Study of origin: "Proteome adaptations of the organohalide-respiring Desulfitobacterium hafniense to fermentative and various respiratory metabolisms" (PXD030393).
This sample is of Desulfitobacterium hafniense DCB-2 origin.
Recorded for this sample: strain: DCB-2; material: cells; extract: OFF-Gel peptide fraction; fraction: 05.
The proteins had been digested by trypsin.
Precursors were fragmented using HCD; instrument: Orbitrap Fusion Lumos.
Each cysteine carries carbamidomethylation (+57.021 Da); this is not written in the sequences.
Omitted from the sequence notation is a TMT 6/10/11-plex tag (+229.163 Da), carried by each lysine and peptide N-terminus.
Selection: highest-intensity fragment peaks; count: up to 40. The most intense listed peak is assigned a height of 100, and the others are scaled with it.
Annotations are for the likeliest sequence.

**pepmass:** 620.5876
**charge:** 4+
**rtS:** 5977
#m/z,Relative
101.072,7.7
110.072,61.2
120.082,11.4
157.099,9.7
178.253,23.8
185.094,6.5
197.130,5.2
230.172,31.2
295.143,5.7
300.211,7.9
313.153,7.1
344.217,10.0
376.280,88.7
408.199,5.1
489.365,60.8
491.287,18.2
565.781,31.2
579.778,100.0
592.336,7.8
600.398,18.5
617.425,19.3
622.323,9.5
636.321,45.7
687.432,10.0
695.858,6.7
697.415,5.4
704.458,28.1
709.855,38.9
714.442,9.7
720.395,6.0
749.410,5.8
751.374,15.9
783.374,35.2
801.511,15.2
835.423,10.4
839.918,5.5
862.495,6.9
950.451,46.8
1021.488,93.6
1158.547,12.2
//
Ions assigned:
| m/z | ion |
|---|---|
| 376.280 | y1 |
| 489.365 | y2 |
| 617.425 | y3 |
| 704.458 | y4 |
| 801.511 | y5 |
| 344.217 | b1 |
| 491.287 | b2 |
| 592.336 | b3 |
| 720.395 | b4 |
| 835.423 | b5 |
| 950.451 | b6 |
| 1021.488 | b7 |
| 1158.547 | b8 |
| 579.778 | b8²⁺ |
| 636.321 | b9²⁺ |
| 709.855 | b10²⁺ |
| 783.374 | b11²⁺ |
| 839.918 | b12²⁺ |
| 600.398 | y3-NH3 |
| 687.432 | y4-NH3 |
| 157.099 | int PS-CO |
| 185.094 | int PS |
| 295.143 | int PSQ-H2O |
| 313.153 | int PSQ |
| 408.199 | int IFM(ox) |
| 101.072 | immonium Q |
| 110.072 | immonium H |
| 120.082 | immonium F |
| 230.172 | tag ion |
Rank 1: NFTQDDAHIFM(ox)LPSQIK 99%
Mods: oxidation on M11 | Theoretical neutral mass: 2478.2983 Da | Error: +9.3 ppm | Intensity explained: 86% | Cleavages seen: 16 of 16 | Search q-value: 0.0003 | Protein match: Threonine--tRNA ligase (thrS, B8FZH0) | Residues: 378-394 | Measured neutral mass: 2478.321 Da